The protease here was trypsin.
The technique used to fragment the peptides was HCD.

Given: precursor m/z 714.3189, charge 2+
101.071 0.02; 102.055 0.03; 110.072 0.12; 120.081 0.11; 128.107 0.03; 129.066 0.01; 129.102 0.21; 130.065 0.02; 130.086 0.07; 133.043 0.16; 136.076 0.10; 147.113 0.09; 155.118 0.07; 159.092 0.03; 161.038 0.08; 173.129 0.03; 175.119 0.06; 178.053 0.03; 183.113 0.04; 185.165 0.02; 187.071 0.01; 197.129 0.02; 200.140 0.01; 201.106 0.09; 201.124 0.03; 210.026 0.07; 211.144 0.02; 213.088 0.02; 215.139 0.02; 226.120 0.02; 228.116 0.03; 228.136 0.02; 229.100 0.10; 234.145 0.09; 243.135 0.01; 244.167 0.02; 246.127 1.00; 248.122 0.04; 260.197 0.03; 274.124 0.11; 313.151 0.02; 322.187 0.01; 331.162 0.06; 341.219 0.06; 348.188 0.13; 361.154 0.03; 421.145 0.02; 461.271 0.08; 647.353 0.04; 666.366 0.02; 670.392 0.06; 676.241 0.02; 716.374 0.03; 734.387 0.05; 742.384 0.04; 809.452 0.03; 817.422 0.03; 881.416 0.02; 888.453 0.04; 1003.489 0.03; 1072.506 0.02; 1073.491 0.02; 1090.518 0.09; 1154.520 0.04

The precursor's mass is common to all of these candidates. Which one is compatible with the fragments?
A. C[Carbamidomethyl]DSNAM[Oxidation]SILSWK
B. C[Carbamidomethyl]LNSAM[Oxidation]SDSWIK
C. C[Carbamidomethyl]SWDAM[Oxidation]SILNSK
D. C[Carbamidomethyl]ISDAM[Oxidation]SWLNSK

The peptide is C[Carbamidomethyl]ISDAM[Oxidation]SWLNSK (D). The matched b and y ions number 1 for A, 4 for B, 4 for C and 10 for D.

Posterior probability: 0.99
Ion assignments: 129.102 y1-H2O, 130.086 y1-NH3, 133.043 a1, 147.113 y1, 159.092 Imm-W, 173.129 int. IS-CO, 183.113 int. IS-H2O, 187.071 int. DA, 200.140 int. LN-CO, 201.124 int. IS, 228.136 int. LN, 234.145 y2, 246.127 a2, 274.124 b2, 331.162 y3-NH3, 348.188 y3, 361.154 b3, 461.271 y4, 647.353 y5, 676.241 b6-H2O, 716.374 y6-H2O, 734.387 y6, 817.422 y7-CH4SO, 881.416 y7, 888.453 y8-CH4SO, 1003.489 y9-CH4SO, 1090.518 y10-CH4SO, 1154.520 y10